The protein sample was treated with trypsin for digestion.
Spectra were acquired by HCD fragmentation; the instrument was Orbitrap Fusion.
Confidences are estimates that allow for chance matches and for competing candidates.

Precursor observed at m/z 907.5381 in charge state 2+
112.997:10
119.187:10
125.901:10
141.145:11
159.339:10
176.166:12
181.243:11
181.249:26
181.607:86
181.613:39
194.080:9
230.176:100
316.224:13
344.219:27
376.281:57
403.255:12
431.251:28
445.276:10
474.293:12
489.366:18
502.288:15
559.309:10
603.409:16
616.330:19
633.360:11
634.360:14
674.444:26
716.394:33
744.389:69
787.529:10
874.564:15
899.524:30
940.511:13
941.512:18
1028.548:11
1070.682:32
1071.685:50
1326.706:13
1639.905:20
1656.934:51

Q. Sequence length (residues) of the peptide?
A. 14 residues.

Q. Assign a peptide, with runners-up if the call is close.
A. {"[TMT6plex]-NSAGGQPVSLANLK[TMT6plex]": 0.99}

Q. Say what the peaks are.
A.
| m/z | ion |
|---|---|
| 316.224 | a1 |
| 344.219 | b1 |
| 376.281 | y1 |
| 403.255 | a2 |
| 431.251 | b2 |
| 474.293 | a3 |
| 489.366 | y2 |
| 502.288 | b3 |
| 559.309 | b4 |
| 603.409 | y3 |
| 616.330 | b5 |
| 674.444 | y4 |
| 716.394 | a6 |
| 744.389 | b6 |
| 787.529 | y5 |
| 874.564 | y6 |
| 940.511 | b8 |
| 1070.682 | y8 |

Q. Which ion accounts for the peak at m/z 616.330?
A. The signal at m/z 616.330 corresponds to b5, namely the first 5 residues (NSAGG), charge 1+.